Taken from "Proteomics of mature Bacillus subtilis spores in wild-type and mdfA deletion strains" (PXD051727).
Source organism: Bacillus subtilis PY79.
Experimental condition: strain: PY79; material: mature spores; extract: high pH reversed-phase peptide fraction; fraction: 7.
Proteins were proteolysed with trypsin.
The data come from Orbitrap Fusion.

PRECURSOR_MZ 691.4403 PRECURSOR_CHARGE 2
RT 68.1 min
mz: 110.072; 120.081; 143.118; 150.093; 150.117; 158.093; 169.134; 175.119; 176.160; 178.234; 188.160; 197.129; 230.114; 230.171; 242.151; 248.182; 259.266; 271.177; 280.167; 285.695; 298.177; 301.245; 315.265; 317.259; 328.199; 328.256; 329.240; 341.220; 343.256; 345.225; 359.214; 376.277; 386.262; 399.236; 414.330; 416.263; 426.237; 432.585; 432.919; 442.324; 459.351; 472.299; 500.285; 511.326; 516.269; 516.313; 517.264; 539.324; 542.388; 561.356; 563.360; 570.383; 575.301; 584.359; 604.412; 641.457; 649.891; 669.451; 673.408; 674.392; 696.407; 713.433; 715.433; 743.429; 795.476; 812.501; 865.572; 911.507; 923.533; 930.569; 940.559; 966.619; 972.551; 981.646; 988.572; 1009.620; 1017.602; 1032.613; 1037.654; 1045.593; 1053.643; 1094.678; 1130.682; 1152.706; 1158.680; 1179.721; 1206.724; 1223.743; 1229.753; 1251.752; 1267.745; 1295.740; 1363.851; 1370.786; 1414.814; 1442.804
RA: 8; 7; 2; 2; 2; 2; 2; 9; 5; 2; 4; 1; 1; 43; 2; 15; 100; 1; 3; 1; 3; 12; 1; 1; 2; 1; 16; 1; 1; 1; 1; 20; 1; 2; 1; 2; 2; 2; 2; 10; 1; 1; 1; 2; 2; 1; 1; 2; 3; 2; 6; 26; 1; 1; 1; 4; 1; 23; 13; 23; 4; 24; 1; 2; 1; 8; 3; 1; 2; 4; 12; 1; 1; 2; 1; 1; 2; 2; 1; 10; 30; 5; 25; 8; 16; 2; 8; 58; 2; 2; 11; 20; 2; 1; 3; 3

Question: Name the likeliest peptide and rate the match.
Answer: [TMT6plex]-VLQVPVTAGIR 99%

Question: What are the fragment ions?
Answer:
ion	m/z
y1	175.119
y3	345.225
y4	416.263
y7	713.433
y8	812.501
y9	940.559
y10	1053.643
b1	329.240
b2	442.324
b3	570.383
b4	669.451
b6	865.572
b7	966.619
b8	1037.654
b9	1094.678
y1-17	158.093
y2-17	271.177
y3-17	328.199
y4-17	399.236
y5-17	500.285
y7-17	696.407
y8-17	795.476
y9-17	923.533
a1	301.245
a2	414.330
a3	542.388
a4	641.457
internal-TAG	230.114
internal-AGI	242.151
internal-PVT-18	280.167
internal-PVT	298.177
internal-LQV	341.220
internal-PVTAG	426.237
internal-PVTAGI	539.324
whole tag	230.171

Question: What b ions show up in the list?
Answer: b1, b2, b3, b4, b6, b7, b8 and b9.

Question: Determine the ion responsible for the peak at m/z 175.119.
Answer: The ion y1 gives the peak at m/z 175.119; it corresponds to the last residue (R), charge 1+.